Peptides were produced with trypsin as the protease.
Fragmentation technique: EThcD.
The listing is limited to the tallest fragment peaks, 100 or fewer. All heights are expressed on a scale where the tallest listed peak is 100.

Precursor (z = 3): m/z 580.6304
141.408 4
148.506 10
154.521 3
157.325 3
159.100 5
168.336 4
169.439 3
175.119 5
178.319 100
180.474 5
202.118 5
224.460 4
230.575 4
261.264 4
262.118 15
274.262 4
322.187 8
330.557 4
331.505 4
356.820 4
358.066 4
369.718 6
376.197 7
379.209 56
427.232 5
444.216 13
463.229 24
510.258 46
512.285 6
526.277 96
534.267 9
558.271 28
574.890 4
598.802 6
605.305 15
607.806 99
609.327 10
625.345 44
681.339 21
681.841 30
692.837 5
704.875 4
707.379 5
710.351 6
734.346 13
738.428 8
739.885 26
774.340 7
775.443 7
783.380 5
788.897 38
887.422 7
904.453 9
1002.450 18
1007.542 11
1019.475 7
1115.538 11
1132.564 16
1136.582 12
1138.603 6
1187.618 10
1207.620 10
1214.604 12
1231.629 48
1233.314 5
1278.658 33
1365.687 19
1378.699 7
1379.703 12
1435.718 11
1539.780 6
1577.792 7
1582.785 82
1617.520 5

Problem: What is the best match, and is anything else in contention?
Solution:
- FNPSAAEGLDLVFGFR, 99%

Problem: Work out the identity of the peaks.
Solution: z1 (159.10); y1 (175.12); b2 (262.12); y2 (322.19); y6++ (369.72); c3 (376.20); y3 (379.21); y7++ (427.23); c4 (463.23); z4 (510.26); y9++ (512.29); y4 (526.28); c5 (534.27); c6 (605.31); z5 (609.33); y5 (625.35); c7 (734.35); y6 (738.43); y14++ (739.89); b8 (774.34); z15++ (788.90); b9 (887.42); c9 (904.45); b10 (1002.45); z9 (1007.54); c10 (1019.48); b11 (1115.54); c11 (1132.56); z10 (1136.58); z11 (1207.62); b12 (1214.60); c12 (1231.63); z12 (1278.66); z13 (1365.69); c13 (1378.70); c13 13C (1379.70); c14 (1435.72); z15+H (1577.79); c15 (1582.79)

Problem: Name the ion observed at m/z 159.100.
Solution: Peak m/z 159.100 -> z1: the last residue (R), charge 1+.

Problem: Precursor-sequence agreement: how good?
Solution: The computed m/z is 580.6299; the error is therefore +0.9 ppm.